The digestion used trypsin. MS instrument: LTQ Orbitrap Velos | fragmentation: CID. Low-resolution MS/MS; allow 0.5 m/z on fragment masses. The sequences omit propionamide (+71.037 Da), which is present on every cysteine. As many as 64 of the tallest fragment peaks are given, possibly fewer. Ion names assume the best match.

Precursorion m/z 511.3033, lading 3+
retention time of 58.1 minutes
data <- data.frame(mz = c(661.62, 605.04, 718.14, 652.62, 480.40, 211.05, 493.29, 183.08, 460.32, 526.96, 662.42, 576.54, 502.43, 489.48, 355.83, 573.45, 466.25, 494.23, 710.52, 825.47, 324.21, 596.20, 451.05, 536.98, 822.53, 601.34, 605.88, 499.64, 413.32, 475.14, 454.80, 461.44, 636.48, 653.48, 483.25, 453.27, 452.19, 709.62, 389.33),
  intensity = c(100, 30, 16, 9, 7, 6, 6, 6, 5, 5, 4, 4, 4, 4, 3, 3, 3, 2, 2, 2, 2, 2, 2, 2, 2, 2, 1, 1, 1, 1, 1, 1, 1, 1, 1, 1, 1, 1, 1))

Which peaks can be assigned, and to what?
460.32 = y4+, 573.45 = y5+, 710.52 = y6+, 355.83 = y6++, 825.47 = y7+, 526.96 = y9++, 605.04 = y11++, 661.62 = y12++, 718.14 = y13++, 211.05 = b2+, 324.21 = b3+, 480.40 = b5+, 822.53 = b8+, 652.62 = y12-H2O++, 461.44 = y4+ M+1

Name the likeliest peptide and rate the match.
  PLLGVNIDHIATLR: very high, 99%

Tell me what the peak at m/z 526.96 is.
Identity of m/z 526.96: y9++ - the last 9 residues (NIDHIATLR), charge 2+.

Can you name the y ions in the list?
y4, y5, y6, y7, y9, y11, y12 and y13.

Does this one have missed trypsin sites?
No site was missed.

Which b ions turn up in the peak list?
b2, b3, b5 and b8.